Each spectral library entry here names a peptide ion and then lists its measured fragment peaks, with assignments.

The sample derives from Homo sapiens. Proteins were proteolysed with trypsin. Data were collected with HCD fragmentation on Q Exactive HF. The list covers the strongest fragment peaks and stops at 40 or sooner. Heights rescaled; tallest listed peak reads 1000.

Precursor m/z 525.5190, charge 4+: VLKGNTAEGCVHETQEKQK
147.114	139 y1;
185.164	557 a2;
213.160	126 b2;
217.057	531;
257.162	188 y2-H2O;
258.145	296 y2-NH3;
275.172	127 y2;
293.189	205;
298.679	127 b6-NH3++;
302.925	146;
302.967	318;
319.704	128;
328.709	196;
401.217	173 internal-KGNT;
403.266	135 y3;
466.553	219;
472.249	152;
496.265	191;
514.260	397 y8++;
520.536	127;
553.284	314;
595.356	245 b6-H2O;
613.368	554 b6;
615.296	197 y10++;
617.330	192;
623.968	119;
629.639	248 y17+++;
635.296	126 y11-NH3++;
643.812	760 y11++;
655.250	140;
667.673	239;
699.331	547 y12-H2O++;
708.333	1000 y12++;
743.849	199 y13++;
744.363	171;
761.419	219 y6;
871.392	143 y16-NH3++;
879.903	246 y16++;
890.458	268 y7;
1027.507	221 y8
Confidence: secure, 99%